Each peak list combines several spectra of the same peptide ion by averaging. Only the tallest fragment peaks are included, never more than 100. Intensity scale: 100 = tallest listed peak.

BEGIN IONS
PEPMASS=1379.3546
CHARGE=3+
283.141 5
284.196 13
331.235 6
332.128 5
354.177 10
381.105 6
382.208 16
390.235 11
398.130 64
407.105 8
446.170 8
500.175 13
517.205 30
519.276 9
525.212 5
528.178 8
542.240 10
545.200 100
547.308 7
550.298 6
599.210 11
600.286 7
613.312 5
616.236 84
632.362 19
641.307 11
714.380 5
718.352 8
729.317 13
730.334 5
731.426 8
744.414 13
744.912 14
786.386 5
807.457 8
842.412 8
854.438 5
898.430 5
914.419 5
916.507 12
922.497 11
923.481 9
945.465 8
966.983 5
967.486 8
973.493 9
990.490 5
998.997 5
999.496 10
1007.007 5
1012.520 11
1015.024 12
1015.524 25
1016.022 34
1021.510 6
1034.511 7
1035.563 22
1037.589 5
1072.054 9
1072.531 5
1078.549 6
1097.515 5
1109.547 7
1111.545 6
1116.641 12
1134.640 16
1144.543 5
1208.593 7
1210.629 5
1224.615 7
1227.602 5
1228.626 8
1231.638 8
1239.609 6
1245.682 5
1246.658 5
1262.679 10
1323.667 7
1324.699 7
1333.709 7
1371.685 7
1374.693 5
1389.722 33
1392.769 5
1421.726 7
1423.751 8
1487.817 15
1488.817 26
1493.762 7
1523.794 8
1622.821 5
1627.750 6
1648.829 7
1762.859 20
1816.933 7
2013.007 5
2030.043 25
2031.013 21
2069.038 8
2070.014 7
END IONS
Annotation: {"284.196": "int(AVL)", "382.208": "int(PAVN)", "390.235": "y4", "519.276": "y5", "542.240": "int(PAVNC[+57.0215])", "550.298": "y11-NH3++", "632.362": "y6", "641.307": "int(PAVNC[+57.0215]V)", "731.426": "y7", "744.912": "y15++", "916.507": "y9", "966.983": "y19++", "967.486": "y19++ M+1", "990.490": "b9", "1007.007": "y20-NH3++", "1015.524": "y20++", "1016.022": "y20++ M+1", "1072.054": "y21++", "1116.641": "y11", "1231.638": "y12", "1371.685": "y14-H2O", "1389.722": "y14", "1488.817": "y15", "1648.829": "y16", "1762.859": "y17", "2013.007": "y20-NH3", "2030.043": "y20"}
Top candidate: TGDDVQKVFQVAKEN[+0.9840]N[+0.9840]FALPAVNC[+57.0215]VGTDSINAVLETAAK [75%]; or TGDDVQKVFQVAKEN[+0.9840]NFALPAVN[+0.9840]C[+57.0215]VGTDSINAVLETAAK [5%]; or TGDDVQKVFQVAKENN[+0.9840]FALPAVN[+0.9840]C[+57.0215]VGTDSINAVLETAAK [5%]

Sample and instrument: Sample from Escherichia coli. These are HCD spectra.